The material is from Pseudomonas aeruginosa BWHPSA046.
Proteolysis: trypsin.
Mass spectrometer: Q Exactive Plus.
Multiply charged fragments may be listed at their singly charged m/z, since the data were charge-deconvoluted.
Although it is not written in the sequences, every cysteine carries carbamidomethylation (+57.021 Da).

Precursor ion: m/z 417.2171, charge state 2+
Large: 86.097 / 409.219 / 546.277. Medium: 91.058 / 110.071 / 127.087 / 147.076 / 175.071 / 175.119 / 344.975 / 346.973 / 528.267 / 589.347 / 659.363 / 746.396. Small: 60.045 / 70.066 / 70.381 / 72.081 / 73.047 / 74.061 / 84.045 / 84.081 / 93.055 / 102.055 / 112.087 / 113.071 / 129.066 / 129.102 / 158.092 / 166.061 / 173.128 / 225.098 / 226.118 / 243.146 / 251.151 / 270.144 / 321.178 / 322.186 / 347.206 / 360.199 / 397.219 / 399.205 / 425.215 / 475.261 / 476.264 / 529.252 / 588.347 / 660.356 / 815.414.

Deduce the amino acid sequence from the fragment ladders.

Charge 2+ and m/z 417.2171 put the neutral mass of the precursor at 832.420 Da.

y series, read from the C-terminus, starting from water plus a proton (19.018):
y1 175.119: +156.101 = R
y2 322.186: +147.067 = F
y3 409.219: +87.033 = S
y4 546.277: +137.058 = H
y5 659.363: +113.086 = L/I
y6 746.396: +87.033 = S
Last y -> MH+ (whole peptide): 87.03 = S

Series: b; read from: N-terminus; start: a proton (1.007):
b2 175.071: +174.064 = possibly S + S
b4 425.215: +250.144 = tentatively H + L/I, order unknown
Beyond the last b ion, up to the whole peptide (MH+, less water): 390.20 = a stretch that the mass alone does not identify

The matched peptide is SSIHSFR, calculated mass 832.419 Da. Note that the steps do not separate L from I.

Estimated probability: 0.99
Ion assignments: y1+ at 175.119 | y2+ at 322.186 | y3+ at 409.219 | y4+ at 546.277 | y5+ at 659.363 | y6+ at 746.396 | b2+ at 175.071 | b4+ at 425.215 | y1-NH3+ at 158.092 | y4-H2O+ at 528.267 | y4-NH3+ at 529.252 | y5-H2O++ at 321.178 | b3-H2O+ at 270.144 | a1+ at 60.045 | a2+ at 147.076 | a4+ at 397.219 | internal-HS at 225.098 | internal-IH at 251.151 | immonium L/I at 86.097 | immonium H at 110.071 | immonium R-NH3 at 112.087